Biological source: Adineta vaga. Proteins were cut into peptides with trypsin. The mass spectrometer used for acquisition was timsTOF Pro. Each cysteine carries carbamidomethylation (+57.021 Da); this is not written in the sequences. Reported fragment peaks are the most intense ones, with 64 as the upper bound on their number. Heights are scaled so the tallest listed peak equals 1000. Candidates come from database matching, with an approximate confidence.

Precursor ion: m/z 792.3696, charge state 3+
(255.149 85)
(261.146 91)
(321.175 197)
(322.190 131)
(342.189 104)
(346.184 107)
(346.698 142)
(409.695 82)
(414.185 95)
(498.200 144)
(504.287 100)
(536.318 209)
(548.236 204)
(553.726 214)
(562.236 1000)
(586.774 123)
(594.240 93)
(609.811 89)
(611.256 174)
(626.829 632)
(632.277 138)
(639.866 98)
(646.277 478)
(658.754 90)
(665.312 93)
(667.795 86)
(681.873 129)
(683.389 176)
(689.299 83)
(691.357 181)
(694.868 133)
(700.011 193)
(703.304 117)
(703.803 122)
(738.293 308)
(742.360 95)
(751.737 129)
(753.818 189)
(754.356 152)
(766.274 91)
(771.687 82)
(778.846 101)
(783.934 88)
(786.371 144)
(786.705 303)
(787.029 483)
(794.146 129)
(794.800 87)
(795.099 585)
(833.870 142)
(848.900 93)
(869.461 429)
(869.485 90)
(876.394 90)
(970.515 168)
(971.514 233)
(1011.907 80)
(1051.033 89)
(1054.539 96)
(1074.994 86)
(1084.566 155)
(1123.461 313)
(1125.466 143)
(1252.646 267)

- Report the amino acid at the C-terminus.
  R (arginine).

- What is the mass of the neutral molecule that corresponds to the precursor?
  2374.087 Da, i.e. (m/z − 1.00728) × 3.

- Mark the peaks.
  322.190 y2; 536.318 y4; 683.389 y5; 869.461 y6; 970.515 y7; 1084.566 y8; 1252.646 y10; 626.829 y10²⁺; 738.293 b6; 498.200 b8²⁺; 1123.461 b9; 562.236 b9²⁺; 646.277 b11²⁺; 703.304 b12²⁺; 753.818 b13²⁺; 553.726 b9-NH3²⁺; 786.371 prec-H2O³⁺; 786.705 prec-NH3³⁺; 703.803 b12²⁺ 13C

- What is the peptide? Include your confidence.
  * DYHGQHQEQPANTWFTLFR (very high, 99%)

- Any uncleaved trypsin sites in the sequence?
  Zero.